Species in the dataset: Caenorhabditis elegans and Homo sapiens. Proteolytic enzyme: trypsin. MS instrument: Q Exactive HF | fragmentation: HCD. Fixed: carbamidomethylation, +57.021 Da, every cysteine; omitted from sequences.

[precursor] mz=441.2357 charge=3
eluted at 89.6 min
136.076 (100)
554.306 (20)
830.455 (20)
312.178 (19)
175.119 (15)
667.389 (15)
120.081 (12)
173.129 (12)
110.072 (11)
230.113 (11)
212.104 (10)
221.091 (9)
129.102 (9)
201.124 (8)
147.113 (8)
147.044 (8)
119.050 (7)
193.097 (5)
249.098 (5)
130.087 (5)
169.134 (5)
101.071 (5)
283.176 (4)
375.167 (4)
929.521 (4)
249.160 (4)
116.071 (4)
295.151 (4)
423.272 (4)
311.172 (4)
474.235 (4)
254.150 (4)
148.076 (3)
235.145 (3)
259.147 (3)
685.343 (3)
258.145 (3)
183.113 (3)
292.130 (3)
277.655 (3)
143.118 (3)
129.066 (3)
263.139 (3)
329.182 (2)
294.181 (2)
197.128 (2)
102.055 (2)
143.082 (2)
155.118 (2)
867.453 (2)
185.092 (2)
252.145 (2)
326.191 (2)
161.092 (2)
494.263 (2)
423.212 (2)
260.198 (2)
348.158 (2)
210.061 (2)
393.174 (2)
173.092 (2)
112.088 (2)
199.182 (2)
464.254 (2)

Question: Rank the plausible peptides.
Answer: {"YGATVYLLEHR": 0.99}

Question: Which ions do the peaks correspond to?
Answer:
101.071	GA-28 internal
102.055	immonium E
110.072	immonium H
112.088	immonium R-17
129.066	GA internal
136.076	immonium Y
173.092	AT internal
173.129	TV-28 internal
175.119	y1
183.113	TV-18 internal
193.097	a2
201.124	TV internal
212.104	GAT-18 internal
221.091	b2
230.113	GAT internal
235.145	VY-28 internal
263.139	VY internal
277.655	y4(2+)
292.130	b3
295.151	y2-17
312.178	y2
329.182	GATV internal
375.167	b4-18
393.174	b4
423.212	y3-18
474.235	b5-18
554.306	y4
667.389	y5
830.455	y6
929.521	y7

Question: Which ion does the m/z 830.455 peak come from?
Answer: Assignment for m/z 830.455: y6, i.e. the last 6 residues (YLLEHR), charge 1+.

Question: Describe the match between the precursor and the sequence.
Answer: With a calculated m/z of 441.2348, the error comes to +2.0 ppm.

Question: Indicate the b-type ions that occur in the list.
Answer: b2, b3 and b4.

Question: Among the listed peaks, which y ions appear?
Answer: y1, y2, y4, y5, y6 and y7.